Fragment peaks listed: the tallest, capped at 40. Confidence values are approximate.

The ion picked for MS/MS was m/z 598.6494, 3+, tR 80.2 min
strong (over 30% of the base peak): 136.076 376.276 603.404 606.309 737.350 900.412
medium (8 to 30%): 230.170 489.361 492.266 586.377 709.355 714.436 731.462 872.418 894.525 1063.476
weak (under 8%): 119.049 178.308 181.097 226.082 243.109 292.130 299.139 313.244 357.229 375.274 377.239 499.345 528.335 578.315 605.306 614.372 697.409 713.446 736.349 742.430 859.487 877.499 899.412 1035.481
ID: (tmt)-FDNMYYQNLK(tmt)
P(correct): 99%
Modifications: a TMT 6/10/11-plex tag on the N-terminus and a TMT 6/10/11-plex tag on K10
Molecular formula: C77[13C]8H126N16[15N]2O22S
Theoretical neutral mass: 1792.9224 Da
Precursor mass error: +2.2 ppm
Order taken from the database: none
Labelled peaks:
m/z 136.076: imm Y
m/z 230.170: whole tag
m/z 243.109: internal-QN
m/z 292.130: internal-YQ
m/z 376.276: y1
m/z 377.239: b1
m/z 489.361: y2
m/z 492.266: b2
m/z 578.315: a3
m/z 586.377: y3-NH3
m/z 603.404: y3
m/z 606.309: b3
m/z 709.355: y9^2
m/z 714.436: y4-NH3
m/z 731.462: y4
m/z 737.350: b4
m/z 872.418: a5
m/z 877.499: y5-NH3
m/z 894.525: y5
m/z 900.412: b5
m/z 1035.481: a6
m/z 1063.476: b6

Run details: Source organism: Arabidopsis thaliana. Sample details: strain: Col-4; material: seedlings; genotype: wild type; medium: half-strength Murashige and Skoog, 1% sucrose, agar; fraction: 5. Protein digestion was performed with trypsin. Acquired on Orbitrap Fusion Lumos with HCD.